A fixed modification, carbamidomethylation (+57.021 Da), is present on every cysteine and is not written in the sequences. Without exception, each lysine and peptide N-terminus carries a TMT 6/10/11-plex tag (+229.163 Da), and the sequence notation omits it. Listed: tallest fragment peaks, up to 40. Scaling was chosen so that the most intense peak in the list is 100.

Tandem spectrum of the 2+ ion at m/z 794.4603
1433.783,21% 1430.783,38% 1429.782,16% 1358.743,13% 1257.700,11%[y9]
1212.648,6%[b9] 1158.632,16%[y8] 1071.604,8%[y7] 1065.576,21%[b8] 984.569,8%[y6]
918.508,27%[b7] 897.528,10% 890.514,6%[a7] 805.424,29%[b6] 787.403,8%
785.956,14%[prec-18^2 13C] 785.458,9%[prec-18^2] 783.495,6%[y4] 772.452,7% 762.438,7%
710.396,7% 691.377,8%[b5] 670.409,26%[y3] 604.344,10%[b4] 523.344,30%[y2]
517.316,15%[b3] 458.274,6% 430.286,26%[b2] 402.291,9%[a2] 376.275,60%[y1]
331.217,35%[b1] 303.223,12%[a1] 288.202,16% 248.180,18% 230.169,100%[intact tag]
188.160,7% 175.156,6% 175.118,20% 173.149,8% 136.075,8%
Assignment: TVSSSNLFFK
Estimated confidence: secure, 99%
PTMs: only the fixed ones; Elemental formula: C68[13C]8H120N14[15N]2O20; Calculated monoisotopic mass: 1586.9074 Da; Mass error: -0.8 ppm; Bonds covered: 9 of 9; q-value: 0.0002; Neutral mass: 1586.906 Da

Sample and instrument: Species in the dataset: Homo sapiens and Mus musculus. The sample: method: TMT isobaric labelling, high pH reversed-phase fractionation, nanoLC-MS/MS DDA; fraction: fraction 7. Digestion: trypsin. Spectra were acquired by HCD fragmentation.